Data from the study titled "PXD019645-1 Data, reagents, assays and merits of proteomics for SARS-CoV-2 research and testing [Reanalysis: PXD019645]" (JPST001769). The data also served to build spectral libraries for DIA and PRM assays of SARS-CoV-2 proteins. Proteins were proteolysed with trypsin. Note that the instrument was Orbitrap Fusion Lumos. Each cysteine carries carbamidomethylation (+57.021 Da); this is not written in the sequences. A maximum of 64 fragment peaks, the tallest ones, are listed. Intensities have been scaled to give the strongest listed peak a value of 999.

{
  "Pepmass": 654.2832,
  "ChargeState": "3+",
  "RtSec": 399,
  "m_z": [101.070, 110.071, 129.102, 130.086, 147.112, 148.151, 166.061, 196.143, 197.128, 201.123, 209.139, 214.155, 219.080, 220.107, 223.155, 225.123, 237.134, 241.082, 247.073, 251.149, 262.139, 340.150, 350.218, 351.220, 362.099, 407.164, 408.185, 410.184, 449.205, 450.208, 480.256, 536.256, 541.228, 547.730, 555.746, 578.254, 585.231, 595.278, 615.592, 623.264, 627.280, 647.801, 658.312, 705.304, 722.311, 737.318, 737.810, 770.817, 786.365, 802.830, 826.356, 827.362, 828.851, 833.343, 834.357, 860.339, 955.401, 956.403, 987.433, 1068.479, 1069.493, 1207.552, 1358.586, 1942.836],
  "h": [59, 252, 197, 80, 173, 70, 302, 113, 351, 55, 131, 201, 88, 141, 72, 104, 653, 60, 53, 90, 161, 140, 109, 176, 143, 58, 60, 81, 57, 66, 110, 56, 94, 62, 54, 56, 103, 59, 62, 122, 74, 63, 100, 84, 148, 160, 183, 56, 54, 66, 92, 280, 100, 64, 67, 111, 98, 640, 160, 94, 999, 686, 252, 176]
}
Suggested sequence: QLDMDLEEHQGEM[+15.9949]NQK (prob. 99%)
Modifications: oxidation on M13; Error: -1.3 ppm; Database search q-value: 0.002; Observed mass: 1959.828 Da; Residues the ladder does not order: Q1-L2, H9-Q10, G11-E12, M13-Q15
Peaks accounted for:
b8-H2O 956.403
b7-H2O 827.362
imm(H) 110.071
y11 1358.586
a2 214.155
y1-H2O 129.102
y1 147.112
y12 2+ 737.318
y8 987.433
y6 722.311
internal-DMD 362.099
b3-NH3 340.150
y10 2+ 623.264
y14 2+ 860.339
b2-NH3 225.123
b5-H2O 585.231
y6-CH4SO 658.312
y1-NH3 130.086
y13 2+ 802.830
y7-NH3 833.343
b9-NH3 2+ 547.730
a1 101.070
y4 536.256